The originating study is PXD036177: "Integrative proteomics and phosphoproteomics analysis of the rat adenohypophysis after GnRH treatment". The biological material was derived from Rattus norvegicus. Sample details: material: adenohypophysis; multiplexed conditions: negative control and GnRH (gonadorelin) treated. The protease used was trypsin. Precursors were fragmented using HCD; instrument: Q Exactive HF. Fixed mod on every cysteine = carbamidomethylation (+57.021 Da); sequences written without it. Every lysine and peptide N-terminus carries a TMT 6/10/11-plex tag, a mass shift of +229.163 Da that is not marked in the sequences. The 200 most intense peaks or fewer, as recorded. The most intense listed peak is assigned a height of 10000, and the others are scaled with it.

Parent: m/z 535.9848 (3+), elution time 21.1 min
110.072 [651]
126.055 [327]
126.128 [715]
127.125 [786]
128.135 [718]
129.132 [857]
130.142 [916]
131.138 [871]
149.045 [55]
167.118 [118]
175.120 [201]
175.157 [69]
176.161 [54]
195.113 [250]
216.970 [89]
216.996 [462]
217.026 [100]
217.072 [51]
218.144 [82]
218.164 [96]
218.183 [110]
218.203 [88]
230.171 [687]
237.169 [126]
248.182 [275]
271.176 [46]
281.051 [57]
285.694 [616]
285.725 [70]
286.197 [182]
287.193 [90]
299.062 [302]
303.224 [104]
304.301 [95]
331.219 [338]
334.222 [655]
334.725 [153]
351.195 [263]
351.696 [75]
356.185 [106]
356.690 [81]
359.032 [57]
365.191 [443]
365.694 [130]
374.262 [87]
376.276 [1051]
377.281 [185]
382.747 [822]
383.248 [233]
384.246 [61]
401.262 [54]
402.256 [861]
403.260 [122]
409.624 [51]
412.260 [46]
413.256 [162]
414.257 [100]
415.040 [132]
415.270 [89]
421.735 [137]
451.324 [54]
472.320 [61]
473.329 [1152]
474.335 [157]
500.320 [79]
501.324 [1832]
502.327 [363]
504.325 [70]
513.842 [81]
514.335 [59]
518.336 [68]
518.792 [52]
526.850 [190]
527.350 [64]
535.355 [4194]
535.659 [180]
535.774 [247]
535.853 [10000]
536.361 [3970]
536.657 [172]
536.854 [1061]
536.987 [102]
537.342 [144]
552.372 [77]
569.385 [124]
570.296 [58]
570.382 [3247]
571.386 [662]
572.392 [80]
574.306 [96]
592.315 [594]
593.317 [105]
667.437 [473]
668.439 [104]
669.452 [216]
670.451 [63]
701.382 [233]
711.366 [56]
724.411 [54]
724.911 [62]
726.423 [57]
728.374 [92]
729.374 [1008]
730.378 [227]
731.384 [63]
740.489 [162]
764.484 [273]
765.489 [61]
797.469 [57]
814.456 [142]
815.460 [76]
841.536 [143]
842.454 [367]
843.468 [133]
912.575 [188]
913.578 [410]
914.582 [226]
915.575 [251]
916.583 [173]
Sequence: TSSSHLPPPPK
Chance of being right: 99%
Next best: -
Formula: C67[13C]8H122N16[15N]2O20 | Calculated mass: 1604.9292 Da | Precursor mass error: +2.1 ppm | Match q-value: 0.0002 | Measured neutral mass: 1604.933 Da
Peak labels: y1 at 376.276; y2 at 473.329; y2++ at 237.169; y3 at 570.382; y3++ at 285.694; y4 at 667.437; y4++ at 334.222; y5 at 764.484; y5++ at 382.747; b1 at 331.219; b4 at 592.315; b5 at 729.374; b5++ at 365.191; b6 at 842.454; b6++ at 421.735; y3-H2O at 552.372; b4-H2O at 574.306; b5-H2O at 711.366; b5-H2O++ at 356.185; a1 at 303.224; a5 at 701.382; internal-PP-CO at 167.118; internal-PP at 195.113; imm H at 110.072; whole tag at 230.171; reporter at 126.128; reporter at 127.125; reporter at 128.135; reporter at 129.132; reporter at 130.142; reporter at 131.138; y3++ iso1 at 286.197; y4++ iso1 at 334.725; b5-H2O++ iso1 at 356.690; b5++ iso1 at 365.694; y1 iso1 at 377.281; y5++ iso1 at 383.248; y2 iso1 at 474.335; y3 iso1 at 571.386; y3 iso2 at 572.392; b4 iso1 at 593.317; y4 iso1 at 668.439; b5 iso1 at 730.378; b5 iso2 at 731.384; y5 iso1 at 765.489